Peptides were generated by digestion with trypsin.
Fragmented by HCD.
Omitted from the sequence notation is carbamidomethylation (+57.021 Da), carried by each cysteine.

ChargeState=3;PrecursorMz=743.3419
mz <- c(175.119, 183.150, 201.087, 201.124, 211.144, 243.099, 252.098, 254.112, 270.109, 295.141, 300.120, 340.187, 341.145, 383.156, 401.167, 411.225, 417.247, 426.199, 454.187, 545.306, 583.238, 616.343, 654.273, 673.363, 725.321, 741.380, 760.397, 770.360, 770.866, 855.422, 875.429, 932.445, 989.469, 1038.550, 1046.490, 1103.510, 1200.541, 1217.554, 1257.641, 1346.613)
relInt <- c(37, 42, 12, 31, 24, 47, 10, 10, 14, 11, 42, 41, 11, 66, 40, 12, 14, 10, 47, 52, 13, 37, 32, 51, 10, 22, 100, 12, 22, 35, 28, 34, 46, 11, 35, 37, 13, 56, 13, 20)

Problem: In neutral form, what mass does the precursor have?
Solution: Evaluating 3 × (m/z − 1.00728) gives 2227.004 Da.

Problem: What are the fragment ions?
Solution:
| m/z | ion |
|---|---|
| 175.12 | y1 |
| 183.15 | PL-CO internal |
| 201.09 | AE internal |
| 211.14 | PL internal |
| 243.10 | b2 |
| 300.12 | b3 |
| 340.19 | PLE internal |
| 383.16 | b4-H2O |
| 401.17 | b4 |
| 411.23 | EAPL internal |
| 417.25 | y3 |
| 545.31 | y5 |
| 583.24 | b6-H2O |
| 616.34 | y6 |
| 654.27 | b7-H2O |
| 673.36 | y7 |
| 760.40 | y8 |
| 770.36 | y17-NH3++ |
| 770.87 | y17-NH3++ isotope |
| 875.43 | y9 |
| 932.45 | y10 |
| 989.47 | y11 |
| 1046.49 | y12 |
| 1103.51 | y13 |
| 1217.55 | y14 |

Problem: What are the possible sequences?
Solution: [Acetyl]-AEGTAEAPLENGGGGDSGAGALER, very strong

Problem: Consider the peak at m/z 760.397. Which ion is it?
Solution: That's y8 at m/z 760.397, in other words the last 8 residues (SGAGALER), charge 1+.

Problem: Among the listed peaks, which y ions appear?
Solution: y1, y3, y5, y6, y7, y8, y9, y10, y11, y12, y13 and y14.

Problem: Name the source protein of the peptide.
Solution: tRNA-dihydrouridine(47) synthase [NAD(P)(+)]-like (DUS3L, Q96G46), residues 2 to 25.